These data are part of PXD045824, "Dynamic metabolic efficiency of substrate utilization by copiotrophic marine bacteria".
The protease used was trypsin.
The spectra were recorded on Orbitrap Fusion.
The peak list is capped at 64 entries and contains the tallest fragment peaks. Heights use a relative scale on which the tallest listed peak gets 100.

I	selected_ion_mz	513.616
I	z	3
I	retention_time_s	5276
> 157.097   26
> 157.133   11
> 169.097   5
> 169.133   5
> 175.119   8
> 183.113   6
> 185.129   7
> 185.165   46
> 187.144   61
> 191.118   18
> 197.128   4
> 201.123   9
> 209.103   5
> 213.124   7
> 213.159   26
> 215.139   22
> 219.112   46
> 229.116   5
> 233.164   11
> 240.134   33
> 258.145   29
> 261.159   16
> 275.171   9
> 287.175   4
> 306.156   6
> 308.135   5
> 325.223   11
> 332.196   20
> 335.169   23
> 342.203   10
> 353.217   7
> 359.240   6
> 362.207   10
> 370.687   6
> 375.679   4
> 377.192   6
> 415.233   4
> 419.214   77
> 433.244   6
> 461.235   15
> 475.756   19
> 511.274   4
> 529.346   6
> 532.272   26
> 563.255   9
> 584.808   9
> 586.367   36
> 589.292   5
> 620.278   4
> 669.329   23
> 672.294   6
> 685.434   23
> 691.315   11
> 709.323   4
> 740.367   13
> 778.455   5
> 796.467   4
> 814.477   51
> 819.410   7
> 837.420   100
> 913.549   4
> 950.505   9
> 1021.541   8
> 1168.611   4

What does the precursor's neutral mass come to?
By the relation M = (m/z − 1.00728) × 3, M is 1537.826 Da.

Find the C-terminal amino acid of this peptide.
Lysine [K].

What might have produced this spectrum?
GVTLFALPAHAGEGAK 99%

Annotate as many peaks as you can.
157.097 = b2; 157.133 = int(AL-CO); 169.097 = int(PA); 185.129 = int(AL); 187.144 = int(TL-CO); 191.118 = int(FA-CO); 197.128 = int(TL-H2O); 201.123 = y2-NH3; 209.103 = int(AH); 215.139 = int(TL); 219.112 = int(FA); 233.164 = int(LF-CO); 240.134 = b3-H2O; 258.145 = b3; 261.159 = int(LF); 275.171 = y3; 306.156 = int(PAH); 332.196 = int(LFA); 335.169 = y7++; 353.217 = b4-H2O; 362.207 = int(TLF); 370.687 = y8++; 377.192 = int(PAHA); 419.214 = y9++; 433.244 = int(TLFA); 461.235 = y5; 475.756 = y10++; 511.274 = y11++; 532.272 = y6; 563.255 = int(PAHAGE); 584.808 = y12++; 669.329 = y7; 740.367 = y8; 819.410 = y9-H2O; 837.420 = y9; 950.505 = y10; 1021.541 = y11; 1168.611 = y12

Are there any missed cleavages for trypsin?
No.

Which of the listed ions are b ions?
b2 and b3.

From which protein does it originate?
COQ9 C-terminal domain-containing protein (SPO0230, Q5LX28, Ruegeria pomeroyi), residues 105 to 120.